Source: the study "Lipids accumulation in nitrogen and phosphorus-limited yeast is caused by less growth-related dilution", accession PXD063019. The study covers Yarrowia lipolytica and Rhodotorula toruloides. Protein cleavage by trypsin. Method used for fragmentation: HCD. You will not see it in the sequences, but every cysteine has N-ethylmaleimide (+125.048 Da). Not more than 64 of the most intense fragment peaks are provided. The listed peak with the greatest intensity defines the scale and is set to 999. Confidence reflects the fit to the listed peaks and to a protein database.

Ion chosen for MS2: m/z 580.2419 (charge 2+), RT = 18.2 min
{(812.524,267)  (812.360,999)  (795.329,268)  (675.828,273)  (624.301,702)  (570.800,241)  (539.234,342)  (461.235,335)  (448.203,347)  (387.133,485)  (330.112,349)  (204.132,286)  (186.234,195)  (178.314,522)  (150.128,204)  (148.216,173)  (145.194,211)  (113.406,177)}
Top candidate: EAM[+15.9949]GMYEQGK [90%]
Modified residues: oxidation on M3
Formula: C47H74N12O18S2
Calculated mass: 1158.4685 Da
Intensity explained: 54%
Backbone bonds with an ion: 4 of 9
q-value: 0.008
Neutral mass: 1158.469 Da
Residues whose order the peaks leave open: E1-M3, G4-M5, E7-Q8, G9-K10
Peak identities: 204.132 -> y2 | 461.235 -> y4 | 624.301 -> y5 | 812.360 -> y7 | 795.329 -> y7-NH3 | 330.112 -> b3-H2O | 387.133 -> b4-H2O